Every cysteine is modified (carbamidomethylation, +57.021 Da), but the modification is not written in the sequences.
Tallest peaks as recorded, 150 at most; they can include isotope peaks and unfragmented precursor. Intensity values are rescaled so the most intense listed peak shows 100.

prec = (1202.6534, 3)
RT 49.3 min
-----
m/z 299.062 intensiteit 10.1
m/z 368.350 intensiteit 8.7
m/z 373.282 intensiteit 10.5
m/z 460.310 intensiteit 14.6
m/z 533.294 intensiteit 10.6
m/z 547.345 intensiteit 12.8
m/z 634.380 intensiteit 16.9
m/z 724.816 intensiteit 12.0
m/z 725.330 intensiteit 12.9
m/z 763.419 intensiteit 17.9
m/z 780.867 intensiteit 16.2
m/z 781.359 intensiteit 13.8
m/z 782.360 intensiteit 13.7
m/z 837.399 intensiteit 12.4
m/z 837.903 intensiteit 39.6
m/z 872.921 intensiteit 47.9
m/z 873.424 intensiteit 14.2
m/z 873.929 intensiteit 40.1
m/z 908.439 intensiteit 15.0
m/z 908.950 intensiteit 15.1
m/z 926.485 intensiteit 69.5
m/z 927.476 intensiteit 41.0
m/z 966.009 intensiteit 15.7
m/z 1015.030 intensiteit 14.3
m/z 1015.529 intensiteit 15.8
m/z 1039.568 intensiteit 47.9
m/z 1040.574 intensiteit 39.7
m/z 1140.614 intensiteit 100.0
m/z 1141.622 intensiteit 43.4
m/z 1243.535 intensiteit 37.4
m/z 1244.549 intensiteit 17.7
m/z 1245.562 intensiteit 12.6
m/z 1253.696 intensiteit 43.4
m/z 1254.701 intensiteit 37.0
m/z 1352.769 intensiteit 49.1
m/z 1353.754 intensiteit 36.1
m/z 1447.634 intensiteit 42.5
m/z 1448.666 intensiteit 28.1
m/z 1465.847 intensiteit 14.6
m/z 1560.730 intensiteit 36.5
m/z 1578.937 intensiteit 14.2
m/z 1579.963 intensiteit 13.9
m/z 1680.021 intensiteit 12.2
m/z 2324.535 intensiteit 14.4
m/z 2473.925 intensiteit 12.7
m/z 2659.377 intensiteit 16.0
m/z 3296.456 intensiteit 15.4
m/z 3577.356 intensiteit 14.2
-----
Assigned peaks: none made
Suggested sequence: none found
Measured neutral mass: 3604.938 Da

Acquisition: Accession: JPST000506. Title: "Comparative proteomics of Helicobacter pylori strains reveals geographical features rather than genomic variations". The sample: organism: Helicobacter pylori. The proteins were cleaved with trypsin.